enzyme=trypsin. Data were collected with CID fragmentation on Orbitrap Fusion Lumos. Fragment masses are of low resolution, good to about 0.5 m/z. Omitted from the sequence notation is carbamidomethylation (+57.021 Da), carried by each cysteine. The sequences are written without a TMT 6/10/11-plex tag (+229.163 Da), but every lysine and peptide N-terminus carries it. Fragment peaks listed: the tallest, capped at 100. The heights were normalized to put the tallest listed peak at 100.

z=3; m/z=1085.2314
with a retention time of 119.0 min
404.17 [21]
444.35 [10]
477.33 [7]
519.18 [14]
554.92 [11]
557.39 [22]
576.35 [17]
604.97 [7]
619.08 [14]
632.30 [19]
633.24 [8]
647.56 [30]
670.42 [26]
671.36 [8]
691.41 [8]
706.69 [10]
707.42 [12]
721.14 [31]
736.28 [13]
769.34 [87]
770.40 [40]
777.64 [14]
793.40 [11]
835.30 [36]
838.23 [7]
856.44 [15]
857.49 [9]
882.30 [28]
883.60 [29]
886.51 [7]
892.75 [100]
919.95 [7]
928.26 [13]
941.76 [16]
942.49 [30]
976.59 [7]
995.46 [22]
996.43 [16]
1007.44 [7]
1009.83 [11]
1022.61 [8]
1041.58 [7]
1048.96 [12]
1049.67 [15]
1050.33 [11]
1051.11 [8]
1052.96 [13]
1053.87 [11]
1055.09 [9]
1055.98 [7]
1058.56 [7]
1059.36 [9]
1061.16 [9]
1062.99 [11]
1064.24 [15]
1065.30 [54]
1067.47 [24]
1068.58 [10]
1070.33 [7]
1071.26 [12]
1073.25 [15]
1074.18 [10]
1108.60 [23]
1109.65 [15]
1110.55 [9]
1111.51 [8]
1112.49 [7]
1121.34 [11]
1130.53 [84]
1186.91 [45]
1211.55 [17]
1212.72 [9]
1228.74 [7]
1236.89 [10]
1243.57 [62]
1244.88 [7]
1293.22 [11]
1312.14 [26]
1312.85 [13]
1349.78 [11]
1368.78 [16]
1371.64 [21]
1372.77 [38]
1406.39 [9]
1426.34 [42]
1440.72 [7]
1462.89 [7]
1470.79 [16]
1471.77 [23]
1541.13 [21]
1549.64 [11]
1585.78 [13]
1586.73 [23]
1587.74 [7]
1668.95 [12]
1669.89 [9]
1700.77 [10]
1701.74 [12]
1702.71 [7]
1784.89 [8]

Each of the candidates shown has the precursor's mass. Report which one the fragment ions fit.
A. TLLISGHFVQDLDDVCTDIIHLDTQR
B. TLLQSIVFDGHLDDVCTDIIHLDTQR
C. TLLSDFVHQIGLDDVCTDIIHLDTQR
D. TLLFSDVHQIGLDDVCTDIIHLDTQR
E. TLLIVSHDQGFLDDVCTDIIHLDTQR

E fits best.

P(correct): 0.99
Explained peaks:
404.17  y3
444.35  b2
519.18  y4
554.92  b8++
557.39  b3
619.08  b9++
632.30  y5
633.24  y5 iso1
647.56  b10++
670.42  b4
671.36  b4 iso1
721.14  b11++
769.34  y6
770.40  y6 iso1
777.64  b12++
793.40  y13++
835.30  b13++
856.44  b6
857.49  b6 iso1
882.30  y7
883.60  b14-H2O++
892.75  b14++
942.49  b15++
976.59  b7-NH3
995.46  y8
996.43  y8 iso1
1108.60  b8
1109.65  b8 iso1
1110.55  y9
1130.53  b18++
1186.91  b19++
1211.55  y10
1212.72  y10 iso1
1243.57  y21++ or b20++
1312.14  b21++
1371.64  y11
1440.72  b11
1470.79  y12
1585.78  y13
1668.95  b13
1669.89  b13 iso1
1700.77  y14
1701.74  y14 iso1